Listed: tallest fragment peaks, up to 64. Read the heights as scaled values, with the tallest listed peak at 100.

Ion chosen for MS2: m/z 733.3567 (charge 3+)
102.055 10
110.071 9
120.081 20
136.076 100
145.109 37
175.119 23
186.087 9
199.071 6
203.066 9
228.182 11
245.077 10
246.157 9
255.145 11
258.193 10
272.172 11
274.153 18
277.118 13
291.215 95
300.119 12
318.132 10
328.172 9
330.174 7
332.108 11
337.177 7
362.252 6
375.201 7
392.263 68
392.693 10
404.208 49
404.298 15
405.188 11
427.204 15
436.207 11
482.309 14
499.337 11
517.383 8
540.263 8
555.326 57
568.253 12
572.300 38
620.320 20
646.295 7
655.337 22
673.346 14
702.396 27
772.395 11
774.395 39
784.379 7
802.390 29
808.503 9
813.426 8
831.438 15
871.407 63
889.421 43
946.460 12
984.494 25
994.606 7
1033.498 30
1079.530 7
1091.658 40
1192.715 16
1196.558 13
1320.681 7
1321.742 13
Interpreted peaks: Imm-E at 102.055, Imm-F at 120.081, Imm-Y at 136.076, tag ion at 145.109, SD internal at 203.066, DE internal at 245.077, EF internal at 277.118, y(1) at 291.215, TES-H2O internal at 300.119, TES internal at 318.132, SDE internal at 332.108, y(2) at 392.263, b(2) at 404.208, y(3) at 555.326, b(4) at 572.300, b(5) at 673.346, y(4) at 702.396, a(6) at 774.395, b(6)-H2O at 784.379, b(6) at 802.390, y(5)-H2O at 813.426, y(5) at 831.438, b(7)-H2O at 871.407, b(7) at 889.421, y(6) at 946.460, b(8)-H2O at 984.494, y(7) at 1033.498, y(8) at 1196.558
Peptide candidates:
#1 [iTRAQ4plex]-VC[Carbamidomethyl]PATESIYSDEFYTK[iTRAQ4plex]	secure, 99%
Molecular formula: C93[13C]6H148N20[15N]2O32S
Explained intensity: 67%
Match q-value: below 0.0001
From protein: Ubiquitin-like modifier-activating enzyme 6 (Uba6, Q8C7R4)
Protein positions: 545-560
Protein's organism: Mus musculus
Measured neutral mass: 2197.048 Da
Residues the ladder does not order: V1-C2, P3-A4

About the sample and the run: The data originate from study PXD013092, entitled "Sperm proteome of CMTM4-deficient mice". Sample origin: Mus musculus. Experimental condition: material: sperm; itraq mix: Cmtm4 knockout and wild type. Proteolysis was carried out with trypsin. The spectra were recorded on Q Exactive.